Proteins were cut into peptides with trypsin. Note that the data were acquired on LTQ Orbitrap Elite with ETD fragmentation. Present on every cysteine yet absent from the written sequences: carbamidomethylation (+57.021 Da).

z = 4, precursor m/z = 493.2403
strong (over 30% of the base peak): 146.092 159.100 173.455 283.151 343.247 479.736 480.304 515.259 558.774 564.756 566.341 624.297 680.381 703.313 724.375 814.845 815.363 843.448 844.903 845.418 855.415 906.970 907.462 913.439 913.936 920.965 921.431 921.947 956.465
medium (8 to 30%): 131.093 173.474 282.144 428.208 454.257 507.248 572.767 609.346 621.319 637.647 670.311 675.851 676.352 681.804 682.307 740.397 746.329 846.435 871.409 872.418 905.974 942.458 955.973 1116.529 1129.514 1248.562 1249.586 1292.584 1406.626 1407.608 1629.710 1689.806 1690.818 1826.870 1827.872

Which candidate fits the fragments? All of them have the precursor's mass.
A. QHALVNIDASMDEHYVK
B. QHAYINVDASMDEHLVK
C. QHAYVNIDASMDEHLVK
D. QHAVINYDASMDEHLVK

Choice D, QHAVINYDASMDEHLVK. Matched c and z ions per candidate: 9 for A, 24 for B, 24 for C and 27 for D.

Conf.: 99%
Identified fragments: z(1)+ (131.09) | c(1)+ (146.09) | c(2)-H+ (282.14) | c(2)+ (283.15) | z(3)+ (343.25) | z(7)++ (428.21) | c(8)++ (479.74) | z(4)+ (480.30) | z(9)++ (507.25) | c(9)++ (515.26) | c(10)++ (558.77) | z(10)++ (564.76) | c(5)+ (566.34) | z(5)+ (609.35) | c(11)++ (624.30) | c(6)+ (680.38) | c(12)++ (681.80) | c(12)++ iso1 (682.31) | z(12)++ (703.31) | z(6)+ (724.38) | y(6)+ (740.40) | c(13)++ (746.33) | c(14)++ (814.85) | c(7)+ (843.45) | z(15)++ (844.90) | z(7)+ (855.42) | c(15)++ (871.41) | z(16)++ (913.44) | z(16)++ iso1 (913.94) | z(8)+ (942.46) | c(10)+ (1116.53) | z(10)+H+ (1129.51) | z(11)+H+ (1292.58) | z(12)+H+ (1406.63) | z(15)+H+ (1689.81) | z(15)+H+ iso1 (1690.82) | z(16)+H+ (1826.87) | z(16)+H+ iso1 (1827.87)